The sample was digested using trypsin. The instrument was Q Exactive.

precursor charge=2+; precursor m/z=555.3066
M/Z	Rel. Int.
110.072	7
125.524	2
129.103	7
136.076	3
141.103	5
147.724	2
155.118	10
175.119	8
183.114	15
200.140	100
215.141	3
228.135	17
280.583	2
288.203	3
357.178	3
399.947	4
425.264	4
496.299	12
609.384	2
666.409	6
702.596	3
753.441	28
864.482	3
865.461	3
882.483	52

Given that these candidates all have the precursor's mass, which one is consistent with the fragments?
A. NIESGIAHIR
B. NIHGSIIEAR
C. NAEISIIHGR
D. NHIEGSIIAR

Best fit: A
Matching the b and y ions to the spectrum gives 10 for A, 3 for B, 1 for C and 1 for D.

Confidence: 99%
Labelled peaks:
mz,ion
110.07,imm(H)
175.12,y1
200.14,a2
228.14,b2
288.20,y2
357.18,b3
425.26,y3
496.30,y4
609.38,y5
666.41,y6
753.44,y7
865.46,y8-NH3
882.48,y8